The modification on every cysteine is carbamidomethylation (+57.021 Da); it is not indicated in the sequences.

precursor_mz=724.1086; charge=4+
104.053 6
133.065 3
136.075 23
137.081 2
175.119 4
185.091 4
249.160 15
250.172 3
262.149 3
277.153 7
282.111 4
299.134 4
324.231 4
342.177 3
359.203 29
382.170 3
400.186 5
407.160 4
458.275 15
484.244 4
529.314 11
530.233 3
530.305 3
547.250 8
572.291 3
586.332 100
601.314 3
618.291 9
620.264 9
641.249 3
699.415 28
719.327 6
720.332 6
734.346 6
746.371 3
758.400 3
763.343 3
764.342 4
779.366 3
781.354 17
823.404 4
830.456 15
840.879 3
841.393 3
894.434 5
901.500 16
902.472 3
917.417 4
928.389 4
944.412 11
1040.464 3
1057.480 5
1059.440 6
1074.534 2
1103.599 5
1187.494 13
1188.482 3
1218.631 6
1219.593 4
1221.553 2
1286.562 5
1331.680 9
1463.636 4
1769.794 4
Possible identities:
  YIPSNTFAYYDQVLDTTAMLGAVPSR - 0.99
Mods: none
Molecular formula: C131H197N31O41S
Calculated monoisotopic mass: 2892.4004 Da
Error: +1.7 ppm
Cleavages seen: 17 of 25
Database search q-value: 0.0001
Order not fixed by the main ion series: Y1-I2, P3-F7, Y10-Q12
Assigned peaks:
104.053 6 Imm-M
133.065 3 ?
136.075 23 Imm-Y
137.081 2 ?
175.119 4 y1
185.091 4 int PS
249.160 15 a2
250.172 3 ?
262.149 3 y2
277.153 7 b2
282.111 4 ?
299.134 4 int PSN
324.231 4 ?
342.177 3 y3-NH3
359.203 29 y3
382.170 3 ?
400.186 5 int PSNT
407.160 4 ?
458.275 15 y4
484.244 4 ?
529.314 11 y5
530.233 3 ?
530.305 3 ?
547.250 8 int PSNTF
572.291 3 ?
586.332 100 y6
601.314 3 ?
618.291 9 int PSNTFA
620.264 9 ?
641.249 3 ?
699.415 28 y7
719.327 6 ?
720.332 6 ?
734.346 6 ?
746.371 3 ?
758.400 3 ?
763.343 3 ?
764.342 4 ?
779.366 3 ?
781.354 17 ?
823.404 4 b7
830.456 15 y8
840.879 3 ?
841.393 3 ?
894.434 5 b8
901.500 16 y9
902.472 3 ?
917.417 4 ?
928.389 4 ?
944.412 11 ?
1040.464 3 b9-NH3
1057.480 5 b9
1059.440 6 ?
1074.534 2 ?
1103.599 5 y11
1187.494 13 ?
1188.482 3 ?
1218.631 6 y12
1219.593 4 ?
1221.553 2 ?
1286.562 5 ?
1331.680 9 y13
1463.636 4 b12
1769.794 4 ?

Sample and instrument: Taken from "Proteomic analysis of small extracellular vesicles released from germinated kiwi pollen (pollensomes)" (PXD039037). Species sampled: Actinidia chinensis. EVs pelleted by ultracentrifugation (100000 g) from germination medium, lysed in RIPA, S-trap trypsin digestion, RP-HPLC (C18 microflow) on TripleTOF 6600+, data-dependent acquisition (Top 30). Experimental condition: material: extracellular vesicles from pollen; treatment: germinated pollen; medium: germination medium (10% sucrose, boric acid, calcium nitrate). Digestion was done with trypsin. Spectra were acquired on TripleTOF 6600.